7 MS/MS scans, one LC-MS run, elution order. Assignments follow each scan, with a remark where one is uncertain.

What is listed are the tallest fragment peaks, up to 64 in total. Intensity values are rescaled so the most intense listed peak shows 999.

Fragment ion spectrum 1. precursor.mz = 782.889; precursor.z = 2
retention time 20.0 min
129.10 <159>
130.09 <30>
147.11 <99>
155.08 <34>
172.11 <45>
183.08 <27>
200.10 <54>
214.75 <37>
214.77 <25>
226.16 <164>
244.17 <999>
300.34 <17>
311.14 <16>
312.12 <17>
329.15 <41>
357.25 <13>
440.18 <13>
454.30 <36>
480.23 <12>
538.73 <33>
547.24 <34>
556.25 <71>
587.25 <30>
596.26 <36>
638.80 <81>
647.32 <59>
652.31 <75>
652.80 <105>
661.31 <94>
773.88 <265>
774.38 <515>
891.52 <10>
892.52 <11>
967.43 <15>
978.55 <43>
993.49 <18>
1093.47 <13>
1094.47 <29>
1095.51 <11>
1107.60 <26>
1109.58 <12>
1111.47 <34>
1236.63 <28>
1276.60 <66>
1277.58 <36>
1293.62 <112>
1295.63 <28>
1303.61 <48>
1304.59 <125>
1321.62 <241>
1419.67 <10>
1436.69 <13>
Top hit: QAEEESHRGSPIPK
ID confidence: 99%
Modifications: none
Cleavages seen: 10 of 13
Order taken from the database: Q1-A2, H7-R8, G9-S10
Fragment assignments: 129.10 = y1-H2O | 130.09 = y1-NH3 | 147.11 = y1 | 172.11 = a2 | 183.08 = b2-NH3 | 200.10 = b2 | 226.16 = y2-H2O | 244.17 = y2 | 311.14 = b3-H2O | 312.12 = b3-NH3 | 329.15 = b3 | 357.25 = y3 | 440.18 = b4-H2O | 454.30 = y4 | 547.24 = b10-H2O 2+ | 556.25 = b10 2+ | 596.26 = b11-NH3 2+ | 652.31 = b12-H2O 2+ | 652.80 = b12-NH3 2+ | 661.31 = b12 2+ | 773.88 = prec-H2O 2+ | 774.38 = prec-NH3 2+ | 891.52 = y8 | 892.52 = y8 13C | 967.43 = b8 | 978.55 = y9 | 1093.47 = b10-H2O | 1107.60 = y10 | 1111.47 = b10 | 1236.63 = y11 | 1293.62 = a12 | 1303.61 = b12-H2O | 1304.59 = b12-NH3 | 1321.62 = b12

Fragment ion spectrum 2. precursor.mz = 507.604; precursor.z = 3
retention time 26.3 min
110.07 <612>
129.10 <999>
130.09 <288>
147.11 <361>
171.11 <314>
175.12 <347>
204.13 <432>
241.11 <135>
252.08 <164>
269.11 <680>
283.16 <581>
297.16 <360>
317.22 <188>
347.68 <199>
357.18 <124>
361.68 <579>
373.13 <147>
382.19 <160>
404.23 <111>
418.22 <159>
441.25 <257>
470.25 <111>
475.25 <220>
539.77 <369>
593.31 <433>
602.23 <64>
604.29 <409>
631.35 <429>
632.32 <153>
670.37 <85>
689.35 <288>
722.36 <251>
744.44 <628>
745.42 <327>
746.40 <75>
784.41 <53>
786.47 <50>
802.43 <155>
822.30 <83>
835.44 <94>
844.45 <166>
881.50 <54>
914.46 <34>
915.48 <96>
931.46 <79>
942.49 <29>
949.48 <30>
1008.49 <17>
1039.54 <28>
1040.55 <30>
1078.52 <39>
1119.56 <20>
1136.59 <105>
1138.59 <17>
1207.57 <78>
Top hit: AGQKPPGTNSIWHK
ID confidence: 90%
Modifications: none
Cleavages seen: 7 of 13
Order taken from the database: A1-K4, G7-T8, S10-I11, W12-H13
Fragment assignments: 110.07 = imm H | 129.10 = y1-H2O | 130.09 = y1-NH3 | 147.11 = y1 | 470.25 = y3 | 670.37 = y5 | 784.41 = y6 | 942.49 = y8 | 1039.54 = y9 | 1040.55 = y9 13C | 1119.56 = y10-NH3 | 1136.59 = y10

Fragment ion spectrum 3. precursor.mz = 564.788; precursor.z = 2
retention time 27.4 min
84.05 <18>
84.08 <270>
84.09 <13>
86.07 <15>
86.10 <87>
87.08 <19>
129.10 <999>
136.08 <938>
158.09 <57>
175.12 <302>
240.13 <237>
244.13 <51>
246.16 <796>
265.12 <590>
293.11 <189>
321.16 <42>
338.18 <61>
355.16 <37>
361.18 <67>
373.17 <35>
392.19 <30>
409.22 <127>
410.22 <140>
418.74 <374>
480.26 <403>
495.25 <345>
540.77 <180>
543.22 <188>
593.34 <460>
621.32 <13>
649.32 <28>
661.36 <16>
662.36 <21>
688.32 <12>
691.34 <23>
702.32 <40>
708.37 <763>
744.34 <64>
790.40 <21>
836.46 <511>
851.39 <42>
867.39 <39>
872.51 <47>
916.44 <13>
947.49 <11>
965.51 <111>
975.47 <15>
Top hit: YEKDIAAYR
ID confidence: 99%
Modifications: none
Cleavages seen: 8 of 8
Order taken from the database: none
Fragment assignments: 84.05 = imm E-H2O | 84.08 = imm K-NH3 | 86.10 = imm L/I | 136.08 = imm Y | 158.09 = y1-NH3 | 175.12 = y1 | 244.13 = int. KD | 265.12 = a2 | 293.11 = b2 | 321.16 = y2-NH3 | 338.18 = y2 | 355.16 = int. EKD-H2O | 373.17 = int. EKD | 392.19 = y3-NH3 | 409.22 = y3 | 410.22 = y7-NH3 2+ | 418.74 = y7 2+ | 480.26 = y4 | 593.34 = y5 | 621.32 = a5 | 649.32 = b5 | 691.34 = y6-NH3 | 708.37 = y6 | 836.46 = y7 | 947.49 = y8-H2O | 965.51 = y8

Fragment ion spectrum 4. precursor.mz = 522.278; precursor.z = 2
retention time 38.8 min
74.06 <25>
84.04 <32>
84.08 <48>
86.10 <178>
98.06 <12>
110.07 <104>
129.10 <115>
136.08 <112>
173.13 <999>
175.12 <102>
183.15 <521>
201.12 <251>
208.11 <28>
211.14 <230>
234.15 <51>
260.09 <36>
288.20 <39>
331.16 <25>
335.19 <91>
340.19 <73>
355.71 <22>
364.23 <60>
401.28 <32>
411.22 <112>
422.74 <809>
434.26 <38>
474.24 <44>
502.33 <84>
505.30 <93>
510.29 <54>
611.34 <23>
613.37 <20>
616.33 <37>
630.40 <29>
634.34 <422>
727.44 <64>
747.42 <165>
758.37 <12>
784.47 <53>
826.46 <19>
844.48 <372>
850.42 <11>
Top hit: SGDGPQTLLR
ID confidence: 90%
Modifications: none
Cleavages seen: 7 of 9
Order taken from the database: S1-D3
Fragment assignments: 74.06 = imm T | 84.04 = imm Q-NH3 | 86.10 = imm L/I | 175.12 = y1 | 260.09 = b3 | 288.20 = y2 | 355.71 = y6-NH3 2+ | 364.23 = y6 2+ | 401.28 = y3 | 502.33 = y4 | 613.37 = y5-NH3 | 630.40 = y5 | 727.44 = y6 | 784.47 = y7
Further peaks fit a co-eluting peptide: TVPIEAVTSK [z=2] - 201.12 = b2 | 234.15 = y2 | 335.19 = y3 | 434.26 = y4 | 505.30 = y5 | 611.34 = b6 | 634.34 = y6 | 747.42 = y7 | 844.48 = y8

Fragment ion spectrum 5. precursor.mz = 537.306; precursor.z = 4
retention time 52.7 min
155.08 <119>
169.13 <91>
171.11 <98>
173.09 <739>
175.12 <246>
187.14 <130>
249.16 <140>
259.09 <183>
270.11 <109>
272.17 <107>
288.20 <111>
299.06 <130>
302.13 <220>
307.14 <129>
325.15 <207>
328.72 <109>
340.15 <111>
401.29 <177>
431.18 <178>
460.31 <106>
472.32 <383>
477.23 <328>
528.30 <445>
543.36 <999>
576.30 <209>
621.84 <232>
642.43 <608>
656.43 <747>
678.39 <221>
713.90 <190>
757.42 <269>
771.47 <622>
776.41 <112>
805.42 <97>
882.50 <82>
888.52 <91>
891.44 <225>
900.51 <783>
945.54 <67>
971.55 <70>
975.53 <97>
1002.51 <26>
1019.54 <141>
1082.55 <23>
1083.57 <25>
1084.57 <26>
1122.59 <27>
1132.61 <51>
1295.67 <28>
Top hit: GLKPIQTIYLKDSLVSNEK
ID confidence: 90%
Modifications: none
Cleavages seen: 8 of 18
Order taken from the database: G1-L2, K3-I8, S13-L14, S16-K19
Fragment assignments: 171.11 = b2 | 477.23 = y4 | 576.30 = y5 | 776.41 = y7 | 891.44 = y8 | 1002.51 = y9-NH3 | 1019.54 = y9 | 1132.61 = y10 | 1295.67 = y11
Further peaks fit a co-eluting peptide: TAEEVAALIR [z=2] - 173.09 = b2 | 175.12 = y1 | 288.20 = y2 | 302.13 = b3 | 401.29 = y3 | 431.18 = b4 | 472.32 = y4 | 543.36 = y5 | 642.43 = y6 | 771.47 = y7 | 900.51 = y8 | 971.55 = y9

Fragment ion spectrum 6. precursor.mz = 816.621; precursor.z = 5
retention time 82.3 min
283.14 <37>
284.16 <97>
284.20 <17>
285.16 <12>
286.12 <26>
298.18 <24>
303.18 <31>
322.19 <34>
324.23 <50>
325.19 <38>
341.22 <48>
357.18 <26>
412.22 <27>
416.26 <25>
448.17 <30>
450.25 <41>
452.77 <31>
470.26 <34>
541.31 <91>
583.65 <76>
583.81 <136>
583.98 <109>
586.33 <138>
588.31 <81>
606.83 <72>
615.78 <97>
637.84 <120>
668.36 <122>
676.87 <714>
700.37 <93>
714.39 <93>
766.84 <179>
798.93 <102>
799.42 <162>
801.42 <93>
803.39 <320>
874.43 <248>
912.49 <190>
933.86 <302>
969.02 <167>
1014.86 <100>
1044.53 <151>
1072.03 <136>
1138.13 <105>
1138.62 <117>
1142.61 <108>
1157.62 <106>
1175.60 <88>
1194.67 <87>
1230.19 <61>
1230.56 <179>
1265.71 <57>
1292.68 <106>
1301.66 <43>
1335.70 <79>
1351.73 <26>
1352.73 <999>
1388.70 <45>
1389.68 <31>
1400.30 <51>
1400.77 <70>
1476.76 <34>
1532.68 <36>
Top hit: IHNFLKGNPGFSGLNLNIPILSSLGSSAPSEGHASDFQR
ID confidence: 60%
Fragment assignments: 283.14 = y4 2+ | 303.18 = y2 | 450.25 = y3 | 615.78 = y11 2+ | 766.84 = y15 2+ | 798.93 = b15 2+ | 799.42 = b15 2+ 13C | 912.49 = b17 2+ | 969.02 = b18 2+ | 1072.03 = y21 2+ | 1230.56 = y11 | 1265.71 = b24-NH3 2+ | 1532.68 = y15

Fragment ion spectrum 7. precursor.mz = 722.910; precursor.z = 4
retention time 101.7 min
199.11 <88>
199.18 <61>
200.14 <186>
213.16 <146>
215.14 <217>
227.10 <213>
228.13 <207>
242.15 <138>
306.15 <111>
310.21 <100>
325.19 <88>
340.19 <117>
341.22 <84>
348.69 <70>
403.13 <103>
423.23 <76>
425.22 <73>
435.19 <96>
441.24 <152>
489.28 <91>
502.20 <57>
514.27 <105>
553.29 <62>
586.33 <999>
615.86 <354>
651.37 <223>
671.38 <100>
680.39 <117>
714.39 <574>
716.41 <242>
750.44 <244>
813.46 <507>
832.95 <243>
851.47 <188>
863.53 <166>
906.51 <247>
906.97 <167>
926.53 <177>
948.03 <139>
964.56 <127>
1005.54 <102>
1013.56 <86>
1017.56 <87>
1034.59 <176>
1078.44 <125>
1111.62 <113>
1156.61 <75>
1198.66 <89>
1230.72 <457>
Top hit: LTPELTPLVLFTGFEPVQVQQYIKK
ID confidence: 90%
Modifications: none
Cleavages seen: 7 of 24
Order taken from the database: L1-T2, P3-E4, L5-V9, L10-F11, T12-F14, P16-V17, Q18-K25
Fragment assignments: 215.14 = b2 | 306.15 = int. FTG | 310.21 = int. PLV | 325.19 = int. PVQ | 340.19 = int. PEL | 423.23 = b4-H2O | 441.24 = b4 | 615.86 = y10 2+ | 651.37 = int. PELTPL | 671.38 = y11-H2O 2+ | 680.39 = y11 2+ | 832.95 = y14 2+ | 964.56 = b9 | 1017.56 = y8-NH3 | 1034.59 = y8 | 1230.72 = y10

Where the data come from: Sampled organism(s): Mus musculus. Proteins were digested with trypsin. The fragmentation method was HCD, and the measurements were made on Q Exactive HF-X.